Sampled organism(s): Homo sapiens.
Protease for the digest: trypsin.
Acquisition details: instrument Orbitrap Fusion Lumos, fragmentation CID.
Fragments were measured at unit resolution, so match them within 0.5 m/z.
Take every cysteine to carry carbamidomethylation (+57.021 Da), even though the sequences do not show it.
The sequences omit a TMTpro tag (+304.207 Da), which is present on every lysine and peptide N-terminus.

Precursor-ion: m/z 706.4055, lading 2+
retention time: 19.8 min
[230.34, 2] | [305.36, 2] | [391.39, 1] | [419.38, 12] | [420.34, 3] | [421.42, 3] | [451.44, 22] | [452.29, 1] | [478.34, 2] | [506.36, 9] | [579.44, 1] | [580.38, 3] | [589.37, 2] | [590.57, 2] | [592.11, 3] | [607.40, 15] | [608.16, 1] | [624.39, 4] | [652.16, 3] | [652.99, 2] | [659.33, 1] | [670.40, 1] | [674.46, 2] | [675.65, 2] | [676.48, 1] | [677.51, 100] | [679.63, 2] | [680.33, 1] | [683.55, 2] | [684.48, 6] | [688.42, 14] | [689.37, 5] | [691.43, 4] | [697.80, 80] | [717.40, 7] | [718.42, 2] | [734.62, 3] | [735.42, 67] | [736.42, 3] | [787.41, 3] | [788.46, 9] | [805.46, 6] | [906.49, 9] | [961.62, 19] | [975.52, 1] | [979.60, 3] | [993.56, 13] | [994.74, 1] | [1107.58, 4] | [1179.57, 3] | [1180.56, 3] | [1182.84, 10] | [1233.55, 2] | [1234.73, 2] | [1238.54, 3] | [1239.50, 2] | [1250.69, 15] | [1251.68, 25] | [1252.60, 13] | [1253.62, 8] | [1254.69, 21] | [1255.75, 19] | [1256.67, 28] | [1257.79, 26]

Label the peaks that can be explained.
677.51 = y3; 697.80 = parent-H2O^2; 735.42 = b4; 451.44 = y1; 961.62 = b6; 607.40 = b3; 993.56 = y6; 419.38 = b1; 906.49 = y5; 788.46 = y4-NH3; 506.36 = b2; 717.40 = b4-H2O; 805.46 = y4; 736.42 = b4 13C; 787.41 = y4-H2O; 580.38 = y2; 420.34 = b1 13C; 589.37 = b3-H2O; 452.29 = y1 13C; 994.74 = y6 13C

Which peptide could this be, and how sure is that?
NSTQPEK
Est. probability: 0.99
Other possibilities: -

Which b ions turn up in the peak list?
b1, b2, b3, b4 and b6.

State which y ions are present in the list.
y1, y2, y3, y4, y5 and y6.